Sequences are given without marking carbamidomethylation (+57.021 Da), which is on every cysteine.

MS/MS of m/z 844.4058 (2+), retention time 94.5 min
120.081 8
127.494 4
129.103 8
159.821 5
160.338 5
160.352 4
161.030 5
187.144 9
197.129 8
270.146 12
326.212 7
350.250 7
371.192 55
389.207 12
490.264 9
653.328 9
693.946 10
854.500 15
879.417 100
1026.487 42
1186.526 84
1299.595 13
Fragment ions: 879.42: y8, 1186.53: y10, 371.19: b4-H2O, 1026.49: y9, 1299.60: b11, 270.15: b3-H2O, 389.21: b4, 490.26: y5, 653.33: y6, 120.08: immonium F, 129.10: y1-H2O
Proposed peptide: SSLTICFPEYTGANK
Match confidence: confident
PTMs: only the fixed ones; Formula: C74H114N18O25S; Mass error: +2.8 ppm; Matched intensity: 81%; Cleavages seen: 7 of 14; Protein: Guanine nucleotide-binding protein G(i) subunit alpha-2 (Gnai2, P08752); Species: Mus musculus; Precursor neutral mass: 1686.797 Da; Cleavage: one end was not made by the enzyme

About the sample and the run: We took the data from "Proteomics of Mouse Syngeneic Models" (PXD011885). organism=Mus musculus. Sample details: strain: 4T1; tumor type: breast cancer; extract: membrane-enriched fraction. Digestion enzyme: trypsin. Data were collected with HCD fragmentation on Q Exactive.